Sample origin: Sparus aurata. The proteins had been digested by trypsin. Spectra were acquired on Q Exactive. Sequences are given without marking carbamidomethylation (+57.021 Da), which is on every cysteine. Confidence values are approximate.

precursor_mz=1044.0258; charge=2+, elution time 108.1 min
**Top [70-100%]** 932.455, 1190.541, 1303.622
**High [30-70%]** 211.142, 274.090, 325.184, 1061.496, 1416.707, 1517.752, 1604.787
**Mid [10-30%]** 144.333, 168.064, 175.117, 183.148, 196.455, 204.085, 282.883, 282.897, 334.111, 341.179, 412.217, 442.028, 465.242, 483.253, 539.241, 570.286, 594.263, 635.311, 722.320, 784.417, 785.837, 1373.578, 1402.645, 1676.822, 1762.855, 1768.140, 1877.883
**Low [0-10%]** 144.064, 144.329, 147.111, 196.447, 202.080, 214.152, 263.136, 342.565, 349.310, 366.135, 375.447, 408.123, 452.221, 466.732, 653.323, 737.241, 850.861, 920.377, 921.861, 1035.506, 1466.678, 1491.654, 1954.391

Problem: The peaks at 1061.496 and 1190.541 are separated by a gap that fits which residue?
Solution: Between the peaks lies a gap of 129.045, matching glutamate (E), for which the residue mass is 129.043.

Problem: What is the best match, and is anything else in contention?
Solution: PLNSASTLLEEPLQGTTCR (confidence 0.99)

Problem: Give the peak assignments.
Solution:
  175.117 y1
  183.148 a2
  202.080 int NS
  211.142 b2
  325.184 b3
  412.217 b4
  465.242 b5-H2O
  483.253 b5
  570.286 b6
  594.263 y5
  653.323 b7-H2O
  722.320 y6
  784.417 b8
  932.455 y8
  1035.506 parent-NH3(2+)
  1061.496 y9
  1190.541 y10
  1303.622 y11
  1416.707 y12
  1517.752 y13
  1604.787 y14
  1762.855 y16

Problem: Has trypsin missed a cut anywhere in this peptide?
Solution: Zero.

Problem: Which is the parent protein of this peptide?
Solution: Zinc finger CCCH-type containing 11A (zc3h11a, A0A671UBU3), residues 777 to 795.